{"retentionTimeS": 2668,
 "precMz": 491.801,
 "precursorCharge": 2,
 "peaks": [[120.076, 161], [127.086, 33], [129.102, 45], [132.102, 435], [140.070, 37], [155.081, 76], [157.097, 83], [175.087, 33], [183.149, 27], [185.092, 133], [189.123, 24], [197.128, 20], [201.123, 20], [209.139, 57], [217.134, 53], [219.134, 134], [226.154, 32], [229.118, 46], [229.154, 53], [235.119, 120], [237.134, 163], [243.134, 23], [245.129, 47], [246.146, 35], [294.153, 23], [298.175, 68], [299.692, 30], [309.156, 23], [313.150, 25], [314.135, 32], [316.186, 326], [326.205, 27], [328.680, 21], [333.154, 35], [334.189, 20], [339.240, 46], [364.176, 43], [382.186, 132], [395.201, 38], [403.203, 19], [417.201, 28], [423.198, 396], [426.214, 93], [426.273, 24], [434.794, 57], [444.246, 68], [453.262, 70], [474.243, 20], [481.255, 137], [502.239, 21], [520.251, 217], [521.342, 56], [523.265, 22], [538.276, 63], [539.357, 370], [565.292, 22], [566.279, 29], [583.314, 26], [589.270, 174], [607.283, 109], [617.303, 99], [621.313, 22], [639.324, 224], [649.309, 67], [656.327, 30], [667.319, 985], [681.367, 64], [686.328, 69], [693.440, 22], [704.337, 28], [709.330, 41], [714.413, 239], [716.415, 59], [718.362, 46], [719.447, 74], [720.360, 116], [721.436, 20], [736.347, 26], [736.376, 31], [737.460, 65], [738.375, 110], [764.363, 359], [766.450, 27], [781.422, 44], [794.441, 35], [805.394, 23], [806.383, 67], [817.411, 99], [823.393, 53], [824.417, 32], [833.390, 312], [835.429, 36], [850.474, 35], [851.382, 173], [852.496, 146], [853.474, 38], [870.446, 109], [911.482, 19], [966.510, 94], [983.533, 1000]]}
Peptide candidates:
* KPISIPTNL	probable
Theoretical neutral mass: 981.5859 Da
Share of listed intensity explained: 13%
Cleavages seen: 6 of 8
Organism: Homo sapiens
Order not fixed by the main ion series: K1-P2, P6-T7
Fragment assignments: y1 (132.10); y2 (246.15); y4 (444.25); b2 (226.15); b3 (339.24); b4 (426.27); b5 (539.36); b7 (737.46); y2-17 (229.12); b5-18 (521.34); b7-18 (719.45)

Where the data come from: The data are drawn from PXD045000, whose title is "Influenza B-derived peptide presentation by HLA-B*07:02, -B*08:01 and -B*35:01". Sample from Homo sapiens. The sample: strain: C1R.B*07:02; material: B-lymphoblastoid cells; genotype: transfected with HLA-B*07:02; treatment: uninfected; extract: HLA class I peptides immunopurified with W6/32 antibody; fraction: pool 8. The peptides were not produced by a protease digestion step. Source instrument: Q Exactive.